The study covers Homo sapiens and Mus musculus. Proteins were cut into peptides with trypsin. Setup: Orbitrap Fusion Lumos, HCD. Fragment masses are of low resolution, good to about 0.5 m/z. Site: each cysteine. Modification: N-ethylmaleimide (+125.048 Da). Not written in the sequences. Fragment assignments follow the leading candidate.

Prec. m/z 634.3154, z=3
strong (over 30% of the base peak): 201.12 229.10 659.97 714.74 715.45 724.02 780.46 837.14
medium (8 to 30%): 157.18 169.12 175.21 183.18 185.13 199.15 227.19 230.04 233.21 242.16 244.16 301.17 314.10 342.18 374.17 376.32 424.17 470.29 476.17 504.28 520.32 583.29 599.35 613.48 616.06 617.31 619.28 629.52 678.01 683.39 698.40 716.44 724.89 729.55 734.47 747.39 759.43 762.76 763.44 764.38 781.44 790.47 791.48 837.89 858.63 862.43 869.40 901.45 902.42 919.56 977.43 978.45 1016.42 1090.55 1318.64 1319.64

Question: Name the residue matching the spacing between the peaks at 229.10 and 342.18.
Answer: A difference of 113.08 is observed; it matches leucine or isoleucine (L/I), residue mass 113.08.

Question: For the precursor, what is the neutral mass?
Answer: 1899.924 Da, obtained as 3 × (m/z − 1.00728).

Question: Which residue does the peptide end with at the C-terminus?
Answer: R (arginine).

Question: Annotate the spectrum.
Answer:
mz,ion
175.21,y1+ +R
504.28,y4+ +ESI
619.28,y5+ +D
747.39,y6+ +K
374.17,y6++
862.43,y7+ +D
977.43,y8+ +D
1090.55,y9+ +L
1318.64,y10+ +C
659.97,y10++
724.02,y11++ +Q
780.46,y12++ +L
837.14,y13++ +I
229.10,b2+ +DL
342.18,b3+ +I
583.29,b5+ +LQ
520.32,b8++ +CLD
201.12,a2+
978.45,y8+ isotope
1319.64,y10+ isotope

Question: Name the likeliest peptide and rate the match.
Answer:
1. DLILQCLDDKDESIR | almost certain, 99%

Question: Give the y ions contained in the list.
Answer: y1, y4, y5, y6, y7, y8, y9, y10, y11, y12 and y13.

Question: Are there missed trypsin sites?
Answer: 1 left uncut: after K10.

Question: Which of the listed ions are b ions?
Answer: b2, b3, b5 and b8.